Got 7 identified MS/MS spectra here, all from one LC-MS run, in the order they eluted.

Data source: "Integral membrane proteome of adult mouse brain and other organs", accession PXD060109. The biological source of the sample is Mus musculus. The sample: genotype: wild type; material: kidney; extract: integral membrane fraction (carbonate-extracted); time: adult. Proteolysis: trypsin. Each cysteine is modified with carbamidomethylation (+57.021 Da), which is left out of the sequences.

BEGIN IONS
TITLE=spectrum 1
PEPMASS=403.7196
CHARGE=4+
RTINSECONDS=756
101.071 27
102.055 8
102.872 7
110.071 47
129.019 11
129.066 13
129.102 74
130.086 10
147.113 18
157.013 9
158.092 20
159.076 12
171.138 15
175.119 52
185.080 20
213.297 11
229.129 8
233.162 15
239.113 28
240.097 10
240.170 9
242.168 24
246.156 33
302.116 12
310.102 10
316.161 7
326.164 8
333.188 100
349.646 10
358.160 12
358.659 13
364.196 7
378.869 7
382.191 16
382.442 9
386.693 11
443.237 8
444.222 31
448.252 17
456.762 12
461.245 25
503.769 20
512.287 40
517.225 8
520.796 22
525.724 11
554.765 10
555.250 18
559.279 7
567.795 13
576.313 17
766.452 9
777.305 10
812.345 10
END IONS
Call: KKASLTHEQQQSAR
Assignment confidence: 0.99
Ion assignments:
101.071,Q immonium
102.055,E immonium
110.071,H immonium
129.102,b2²⁺
158.092,y1-NH3
159.076,internal AS
175.119,y1
229.129,y2-NH3
239.113,internal TH
240.170,b2-NH3
246.156,y2
316.161,y3-NH3
333.188,y3
443.237,y4-H2O
444.222,y4-NH3
448.252,b8²⁺
461.245,y4
503.769,b9-NH3²⁺
512.287,b9²⁺
567.795,b10-NH3²⁺
576.313,b10²⁺
766.452,b7

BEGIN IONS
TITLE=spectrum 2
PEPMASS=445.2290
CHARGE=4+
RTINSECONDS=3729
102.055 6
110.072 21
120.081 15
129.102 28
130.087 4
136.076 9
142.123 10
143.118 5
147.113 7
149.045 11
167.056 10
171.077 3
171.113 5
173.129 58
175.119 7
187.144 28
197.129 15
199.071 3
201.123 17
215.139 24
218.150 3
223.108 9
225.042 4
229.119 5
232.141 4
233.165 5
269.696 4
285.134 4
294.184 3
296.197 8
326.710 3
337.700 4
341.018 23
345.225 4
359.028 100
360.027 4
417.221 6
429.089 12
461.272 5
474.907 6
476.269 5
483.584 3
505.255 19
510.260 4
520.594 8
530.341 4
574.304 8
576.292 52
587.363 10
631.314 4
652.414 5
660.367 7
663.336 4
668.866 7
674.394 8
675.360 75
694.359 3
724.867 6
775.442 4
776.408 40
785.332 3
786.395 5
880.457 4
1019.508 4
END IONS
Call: SLESDVKEDTSGNLRK
Assignment confidence: 0.99
Ion assignments:
102.055,E immonium
129.102,y1-H2O
130.087,y1-NH3
147.113,y1
173.129,a2
201.123,b2
294.184,y5²⁺
337.700,y6²⁺
483.584,y13³⁺
510.260,y9²⁺
530.341,y4
574.304,y10²⁺
587.363,y5
674.394,y6
724.867,y13²⁺
775.442,y7
1019.508,y9
Further peaks fit a co-eluting peptide: ITVACLGR, charge 2, m/z 445.25; its peaks: y1 175.119, b2 215.139, y2 232.141, y3 345.225, y4 505.255, y5 576.292, y6 675.360, y7 776.408

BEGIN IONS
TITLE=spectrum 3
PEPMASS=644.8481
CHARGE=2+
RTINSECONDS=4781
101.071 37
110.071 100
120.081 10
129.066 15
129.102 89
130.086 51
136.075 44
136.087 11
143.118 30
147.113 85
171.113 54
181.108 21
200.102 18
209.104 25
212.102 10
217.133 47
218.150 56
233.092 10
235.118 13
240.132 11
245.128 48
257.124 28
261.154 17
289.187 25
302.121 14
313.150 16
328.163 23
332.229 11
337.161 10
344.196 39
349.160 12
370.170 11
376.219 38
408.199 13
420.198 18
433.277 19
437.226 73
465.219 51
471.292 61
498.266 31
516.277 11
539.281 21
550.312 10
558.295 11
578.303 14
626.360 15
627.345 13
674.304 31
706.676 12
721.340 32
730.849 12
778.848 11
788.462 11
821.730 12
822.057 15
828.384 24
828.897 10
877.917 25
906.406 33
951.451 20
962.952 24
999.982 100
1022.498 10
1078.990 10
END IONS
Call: VSANEGFIPINK
Assignment confidence: 0.90
Ion assignments:
120.081,F immonium
129.102,y1-H2O
130.086,y1-NH3
147.113,y1
240.132,b3-H2O
261.154,y2
471.292,y4
516.277,y9²⁺
788.462,y7
Further peaks fit a co-eluting peptide: LGAQAHPFVVDCSQREEIYSAAK, charge 4, m/z 644.82; its peaks: b2 171.113, y2 218.150, y3 289.187, y4 376.219, y5 539.281, b6 578.303

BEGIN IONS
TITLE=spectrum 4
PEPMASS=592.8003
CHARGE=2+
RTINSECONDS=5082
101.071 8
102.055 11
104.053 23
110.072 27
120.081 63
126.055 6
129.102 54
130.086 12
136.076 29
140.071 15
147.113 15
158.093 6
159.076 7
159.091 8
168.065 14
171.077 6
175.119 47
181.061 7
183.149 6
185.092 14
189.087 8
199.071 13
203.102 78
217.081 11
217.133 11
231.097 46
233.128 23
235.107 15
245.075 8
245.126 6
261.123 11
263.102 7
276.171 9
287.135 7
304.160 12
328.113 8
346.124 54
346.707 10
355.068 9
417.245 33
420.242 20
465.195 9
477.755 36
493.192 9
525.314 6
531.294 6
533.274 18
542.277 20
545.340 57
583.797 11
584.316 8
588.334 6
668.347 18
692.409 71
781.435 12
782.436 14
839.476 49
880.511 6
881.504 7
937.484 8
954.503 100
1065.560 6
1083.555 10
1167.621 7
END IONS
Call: TEDFFKLER
Assignment confidence: 0.99
Ion assignments:
102.055,E immonium
120.081,F immonium
158.093,y1-NH3
175.119,y1
203.102,a2
217.081,internal ED-CO
231.097,b2
235.107,internal DF-CO
245.075,internal ED
263.102,internal DF
276.171,internal FK
287.135,y2-NH3
304.160,y2
328.113,b3-H2O
346.124,b3
346.707,y5²⁺
417.245,y3
420.242,y6²⁺
465.195,a4
477.755,y7²⁺
493.192,b4
533.274,y8-H2O²⁺
542.277,y8²⁺
545.340,y4
583.797,p-H2O²⁺
692.409,y5
839.476,y6
937.484,y7-NH3
954.503,y7
1083.555,y8

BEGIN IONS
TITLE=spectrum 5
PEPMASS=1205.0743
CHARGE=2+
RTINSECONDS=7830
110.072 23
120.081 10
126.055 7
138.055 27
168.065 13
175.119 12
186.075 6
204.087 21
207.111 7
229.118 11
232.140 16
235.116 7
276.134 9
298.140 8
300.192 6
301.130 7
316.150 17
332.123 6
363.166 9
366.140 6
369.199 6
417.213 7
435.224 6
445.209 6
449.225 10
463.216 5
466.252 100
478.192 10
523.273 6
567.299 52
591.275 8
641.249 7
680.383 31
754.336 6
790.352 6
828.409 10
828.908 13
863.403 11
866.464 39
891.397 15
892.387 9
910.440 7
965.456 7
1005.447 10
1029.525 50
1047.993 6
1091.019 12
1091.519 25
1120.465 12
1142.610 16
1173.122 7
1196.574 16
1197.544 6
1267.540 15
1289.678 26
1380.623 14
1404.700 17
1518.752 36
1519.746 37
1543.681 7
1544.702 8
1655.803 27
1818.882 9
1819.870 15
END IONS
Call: IDSFQYHNDFIYWLTPHGR
Assignment confidence: 0.99
Ion assignments:
110.072,H immonium
120.081,F immonium
175.119,y1
229.118,b2
232.140,y2
276.134,internal FQ
298.140,b3-H2O
301.130,internal YH
316.150,b3
363.166,internal SFQ
369.199,y3
435.224,a4
445.209,b4-H2O
449.225,y4-NH3
463.216,b4
466.252,y4
478.192,internal DSFQ
567.299,y5
591.275,b5
680.383,y6
754.336,b6
828.409,y13²⁺
828.908,y13²⁺ isotope
863.403,a7
866.464,y7
891.397,b7
965.456,y15-NH3²⁺
1005.447,b8
1029.525,y8
1091.019,y17²⁺
1091.519,y17²⁺ isotope
1120.465,b9
1142.610,y9
1267.540,b10
1289.678,y10
1380.623,b11
1404.700,y11
1518.752,y12
1519.746,y12 isotope
1543.681,b12
1655.803,y13
1818.882,y14

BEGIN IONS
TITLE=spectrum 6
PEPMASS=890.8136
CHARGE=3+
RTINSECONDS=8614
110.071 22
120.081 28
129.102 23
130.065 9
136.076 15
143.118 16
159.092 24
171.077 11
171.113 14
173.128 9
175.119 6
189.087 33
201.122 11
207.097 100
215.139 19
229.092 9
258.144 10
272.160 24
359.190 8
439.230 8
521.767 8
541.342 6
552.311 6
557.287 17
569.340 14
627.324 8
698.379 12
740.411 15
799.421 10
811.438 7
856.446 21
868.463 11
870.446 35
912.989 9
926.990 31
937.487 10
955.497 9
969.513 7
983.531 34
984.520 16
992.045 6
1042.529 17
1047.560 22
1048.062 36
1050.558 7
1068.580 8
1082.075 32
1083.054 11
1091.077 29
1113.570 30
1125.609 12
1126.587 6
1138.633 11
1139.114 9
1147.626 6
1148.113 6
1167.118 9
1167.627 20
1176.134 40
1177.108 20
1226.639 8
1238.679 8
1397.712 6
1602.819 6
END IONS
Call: KVNNIETGWALGATFHLLQSLGITS
Assignment confidence: 0.99
Ion assignments:
110.071,H immonium
120.081,F immonium
143.118,internal LG-CO
159.092,W immonium
171.113,internal LG
173.128,internal SL-CO
189.087,y2-H2O
201.122,internal SL
207.097,y2
215.139,internal IT
229.092,internal NN
258.144,internal SLG
272.160,internal GIT
359.190,y4-H2O
439.230,b4-NH3
521.767,b9²⁺
541.342,a5
552.311,b5-NH3
557.287,b10²⁺
569.340,b5
698.379,b6
799.421,b7
856.446,b8
870.446,b16²⁺
926.990,b17²⁺
983.531,b18²⁺
1042.529,b9
1047.560,b19²⁺
1048.062,b19²⁺ isotope
1082.075,b20-H2O²⁺
1091.077,b20²⁺
1113.570,b10
1139.114,b21-NH3²⁺
1147.626,b21²⁺
1167.118,b22-H2O²⁺
1167.627,b22-NH3²⁺
1176.134,b22²⁺
1226.639,b11
1602.819,b15

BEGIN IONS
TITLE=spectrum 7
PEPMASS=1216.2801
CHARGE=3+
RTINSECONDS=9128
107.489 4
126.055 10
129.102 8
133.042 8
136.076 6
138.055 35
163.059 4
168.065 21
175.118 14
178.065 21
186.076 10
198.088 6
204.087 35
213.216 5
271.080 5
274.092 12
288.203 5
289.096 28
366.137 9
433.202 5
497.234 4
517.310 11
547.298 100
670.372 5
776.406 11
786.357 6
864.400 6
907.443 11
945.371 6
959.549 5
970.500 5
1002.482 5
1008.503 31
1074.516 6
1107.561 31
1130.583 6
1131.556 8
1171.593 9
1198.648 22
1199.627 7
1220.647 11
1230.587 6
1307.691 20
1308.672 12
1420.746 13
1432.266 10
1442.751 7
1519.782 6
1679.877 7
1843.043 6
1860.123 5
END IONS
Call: CQPDAAAAPSFMHSVFSPLLVLSLVTMCVTQLR
Assignment confidence: 0.90
Ion assignments:
133.042,a1
175.118,y1
288.203,y2
289.096,b2
497.234,internal PDAAAA
517.310,y4
776.406,y6
907.443,y7
1008.503,y8
1107.561,y9
1220.647,y10
1307.691,y11
1420.746,y12
1679.877,y31²⁺
1843.043,y16